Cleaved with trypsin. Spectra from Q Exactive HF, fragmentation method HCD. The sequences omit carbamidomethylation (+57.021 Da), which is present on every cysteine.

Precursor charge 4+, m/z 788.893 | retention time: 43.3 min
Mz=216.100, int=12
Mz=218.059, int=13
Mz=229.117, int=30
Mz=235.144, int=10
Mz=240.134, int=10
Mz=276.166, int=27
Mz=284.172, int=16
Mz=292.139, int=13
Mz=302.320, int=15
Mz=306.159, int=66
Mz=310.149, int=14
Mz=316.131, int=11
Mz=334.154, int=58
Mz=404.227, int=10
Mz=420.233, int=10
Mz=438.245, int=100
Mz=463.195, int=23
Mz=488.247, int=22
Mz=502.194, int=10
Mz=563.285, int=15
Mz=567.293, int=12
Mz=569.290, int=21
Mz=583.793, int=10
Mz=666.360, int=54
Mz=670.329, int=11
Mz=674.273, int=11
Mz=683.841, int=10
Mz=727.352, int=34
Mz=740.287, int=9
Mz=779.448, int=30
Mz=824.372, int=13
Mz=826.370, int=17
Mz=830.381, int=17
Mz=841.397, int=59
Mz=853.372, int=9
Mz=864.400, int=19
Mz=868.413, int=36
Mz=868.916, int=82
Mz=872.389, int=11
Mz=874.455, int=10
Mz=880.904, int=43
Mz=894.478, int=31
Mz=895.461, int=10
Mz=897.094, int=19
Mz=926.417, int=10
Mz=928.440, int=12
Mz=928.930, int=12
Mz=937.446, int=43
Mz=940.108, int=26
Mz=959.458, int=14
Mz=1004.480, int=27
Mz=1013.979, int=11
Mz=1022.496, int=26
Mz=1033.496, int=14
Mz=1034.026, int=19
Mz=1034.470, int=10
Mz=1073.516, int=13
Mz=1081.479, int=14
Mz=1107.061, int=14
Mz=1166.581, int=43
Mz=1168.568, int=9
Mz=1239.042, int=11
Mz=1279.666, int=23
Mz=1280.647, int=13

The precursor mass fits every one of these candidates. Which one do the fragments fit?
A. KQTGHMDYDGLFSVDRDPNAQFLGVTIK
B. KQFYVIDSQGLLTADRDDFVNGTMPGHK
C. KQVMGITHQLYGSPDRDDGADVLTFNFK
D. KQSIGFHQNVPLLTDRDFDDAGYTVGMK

Choice B (KQFYVIDSQGLLTADRDDFVNGTMPGHK).

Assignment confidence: confident
Fragment matches:
  284.172 y2
  438.245 y4
  569.290 y5
  670.329 y6
  727.352 y7
  841.397 y8
  830.381 y15^2
  880.904 y16^2
  937.446 y17^2
  1022.496 y19^2
  404.227 b3
  567.293 b4
  666.360 b5
  779.448 b6
  894.478 b7
  1166.581 b10
  583.793 b10^2
  1279.666 b11
  1033.496 b18^2
  1107.061 b19^2
  420.233 y4-H2O
  824.372 y8-NH3
  872.389 y16-NH3^2
  928.440 y17-H2O^2
  928.930 y17-NH3^2
  1013.979 y19-NH3^2
  240.134 b2-NH3
  216.100 internal SQ
  229.117 internal ID
  292.139 internal PGH